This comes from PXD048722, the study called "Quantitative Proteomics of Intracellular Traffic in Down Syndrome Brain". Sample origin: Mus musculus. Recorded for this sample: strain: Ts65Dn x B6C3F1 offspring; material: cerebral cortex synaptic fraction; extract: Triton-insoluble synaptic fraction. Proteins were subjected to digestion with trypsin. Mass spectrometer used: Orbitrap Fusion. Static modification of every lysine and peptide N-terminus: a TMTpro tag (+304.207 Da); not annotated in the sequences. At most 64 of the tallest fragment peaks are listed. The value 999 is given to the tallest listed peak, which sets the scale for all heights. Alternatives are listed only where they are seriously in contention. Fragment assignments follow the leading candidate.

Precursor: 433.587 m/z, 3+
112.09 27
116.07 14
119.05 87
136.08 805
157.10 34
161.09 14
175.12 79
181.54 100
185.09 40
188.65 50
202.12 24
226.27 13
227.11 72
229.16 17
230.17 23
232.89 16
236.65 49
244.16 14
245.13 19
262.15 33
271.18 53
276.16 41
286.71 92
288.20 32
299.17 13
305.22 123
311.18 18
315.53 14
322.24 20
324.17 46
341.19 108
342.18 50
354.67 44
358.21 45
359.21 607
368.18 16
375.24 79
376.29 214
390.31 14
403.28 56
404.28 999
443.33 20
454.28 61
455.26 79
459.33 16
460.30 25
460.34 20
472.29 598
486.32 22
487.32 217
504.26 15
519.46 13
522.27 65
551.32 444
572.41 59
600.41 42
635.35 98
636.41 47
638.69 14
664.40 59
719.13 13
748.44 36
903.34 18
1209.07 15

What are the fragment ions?
288.20: y2 | 375.24: y3 | 472.29: y4 | 236.65: y4++ | 635.35: y5 | 748.44: y6 | 404.28: b1 | 551.32: b2 | 664.40: b3 | 271.18: y2-NH3 | 358.21: y3-NH3 | 454.28: y4-H2O | 455.26: y4-NH3 | 487.32: b2-CH4SO | 600.41: b3-CH4SO | 376.29: a1 | 636.41: a3 | 157.10: int(PS-CO) | 185.09: int(PS) | 341.19: int(PSR) | 504.26: int(YPSR) | 112.09: imm R-NH3 | 136.08: imm Y | 305.22: intact tag

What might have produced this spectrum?
VM[Oxidation]LYPSRI, probability 99%

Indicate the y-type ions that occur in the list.
y2, y3, y4, y5 and y6.

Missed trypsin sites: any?
1: after R7.